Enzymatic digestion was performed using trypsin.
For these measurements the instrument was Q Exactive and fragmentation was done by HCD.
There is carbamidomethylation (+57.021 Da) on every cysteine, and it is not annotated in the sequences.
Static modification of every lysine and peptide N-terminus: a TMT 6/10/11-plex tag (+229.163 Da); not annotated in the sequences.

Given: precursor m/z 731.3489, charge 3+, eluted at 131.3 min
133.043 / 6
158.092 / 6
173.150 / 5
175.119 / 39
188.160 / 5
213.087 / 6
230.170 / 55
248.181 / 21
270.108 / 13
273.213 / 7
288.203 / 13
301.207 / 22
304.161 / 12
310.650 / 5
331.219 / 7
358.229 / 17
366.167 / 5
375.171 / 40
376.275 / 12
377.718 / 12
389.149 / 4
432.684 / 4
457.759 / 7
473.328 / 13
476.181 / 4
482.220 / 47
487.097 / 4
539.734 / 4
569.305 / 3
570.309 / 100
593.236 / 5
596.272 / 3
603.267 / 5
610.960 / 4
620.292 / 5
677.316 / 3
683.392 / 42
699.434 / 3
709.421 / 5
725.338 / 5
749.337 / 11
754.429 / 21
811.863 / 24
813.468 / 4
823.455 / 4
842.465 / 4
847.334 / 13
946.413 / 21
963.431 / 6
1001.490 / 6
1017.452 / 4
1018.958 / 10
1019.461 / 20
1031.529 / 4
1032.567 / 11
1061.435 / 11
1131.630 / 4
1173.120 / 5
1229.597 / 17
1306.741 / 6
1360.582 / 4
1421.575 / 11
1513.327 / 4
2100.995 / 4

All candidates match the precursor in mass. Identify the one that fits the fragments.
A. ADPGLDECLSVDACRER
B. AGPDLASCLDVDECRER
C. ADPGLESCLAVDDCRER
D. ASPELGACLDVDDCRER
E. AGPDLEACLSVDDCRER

Choose B, AGPDLASCLDVDECRER. b and y ions that find a matching peak: 9 for A, 20 for B, 9 for C, 6 for D and 10 for E.

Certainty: 0.99
Annotated peaks: immonium C(cam) = 133.043 | y1-17 = 158.092 | y1 = 175.119 | internal PD = 213.087 | intact tag = 230.170 | internal GPD = 270.108 | a1 = 273.213 | b1 = 301.207 | y2 = 304.161 | y4(2+) = 310.650 | b2 = 358.229 | y5-18(2+) = 366.167 | y5(2+) = 375.171 | internal CLD = 389.149 | y6(2+) = 432.684 | internal SCLD = 476.181 | y7(2+) = 482.220 | y8(2+) = 539.734 | b4 = 570.309 | y9(2+) = 596.272 | y4-17 = 603.267 | y4 = 620.292 | b5 = 683.392 | precursor-18(3+) = 725.338 | y5 = 749.337 | b6 = 754.429 | y13(2+) = 811.863 | b7-18 = 823.455 | y6-17 = 847.334 | y16(2+) = 946.413 | y7 = 963.431 | b8 = 1001.490 | y8-17 = 1061.435 | b10 = 1229.597 | y11-17 = 1421.575